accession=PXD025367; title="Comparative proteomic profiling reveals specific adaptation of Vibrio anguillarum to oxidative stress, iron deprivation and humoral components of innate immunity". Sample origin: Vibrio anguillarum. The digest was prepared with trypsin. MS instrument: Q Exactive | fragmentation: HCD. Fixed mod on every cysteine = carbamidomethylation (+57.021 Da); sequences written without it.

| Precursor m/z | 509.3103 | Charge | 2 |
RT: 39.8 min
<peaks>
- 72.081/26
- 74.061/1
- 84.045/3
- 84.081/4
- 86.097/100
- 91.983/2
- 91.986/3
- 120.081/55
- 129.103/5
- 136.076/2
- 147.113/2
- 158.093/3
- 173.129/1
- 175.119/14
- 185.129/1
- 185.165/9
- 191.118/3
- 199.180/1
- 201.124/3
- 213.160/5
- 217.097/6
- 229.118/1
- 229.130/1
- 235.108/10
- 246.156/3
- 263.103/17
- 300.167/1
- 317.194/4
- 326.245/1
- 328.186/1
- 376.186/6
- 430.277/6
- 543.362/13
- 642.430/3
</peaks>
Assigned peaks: y1 at 175.12, y2 at 246.16, y3 at 317.19, y4 at 430.28, y5 at 543.36, y6 at 642.43, b2 at 263.10, b3 at 376.19, y1-NH3 at 158.09, y2-NH3 at 229.13, y3-NH3 at 300.17, a2 at 235.11, IA internal at 185.13, LV-CO internal at 185.17, DL-CO internal at 201.12, LV internal at 213.16, DL internal at 229.12, LVL internal at 326.25, DLV internal at 328.19, V immonium at 72.08, L/I immonium at 86.10, F immonium at 120.08
Proposed sequence: FDLVLIAAR
Probability correct: 0.99
Chemical formula: C48H80N12O12 | Calculated monoisotopic mass: 1016.6019 Da | Share of listed intensity explained: 89% | Protein's organism: Vibrio anguillarum | Measured neutral mass: 1016.606 Da